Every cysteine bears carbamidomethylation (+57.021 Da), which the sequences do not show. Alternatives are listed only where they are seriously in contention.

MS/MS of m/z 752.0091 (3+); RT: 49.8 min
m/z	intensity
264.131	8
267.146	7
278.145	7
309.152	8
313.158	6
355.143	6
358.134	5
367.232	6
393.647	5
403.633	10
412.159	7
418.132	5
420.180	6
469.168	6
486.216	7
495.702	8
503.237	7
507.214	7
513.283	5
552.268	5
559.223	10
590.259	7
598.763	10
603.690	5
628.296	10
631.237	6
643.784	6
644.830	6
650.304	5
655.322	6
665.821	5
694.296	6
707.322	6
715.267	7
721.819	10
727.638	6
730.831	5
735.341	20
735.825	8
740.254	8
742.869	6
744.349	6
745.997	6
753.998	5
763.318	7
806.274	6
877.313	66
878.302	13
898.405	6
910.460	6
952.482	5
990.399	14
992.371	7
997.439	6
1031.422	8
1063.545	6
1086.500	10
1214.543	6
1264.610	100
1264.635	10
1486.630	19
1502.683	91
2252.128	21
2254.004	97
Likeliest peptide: HEYESCAIPEQMFEDIKK
Estimated probability: 90%
Error: -1.2 ppm; Bond coverage: 5 of 17; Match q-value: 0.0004; Order taken from the database: H1-E4, S5-C6, P9-Q11, M12-K18
Annotation:
412.159 b3-H2O
495.702 b8^2
559.223 b4
745.997 precursor-H2O^3
806.274 b6
877.313 b7
910.460 y7
990.399 b8
1264.635 y10
2254.004 precursor

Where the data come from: Peptides were generated by digestion with trypsin.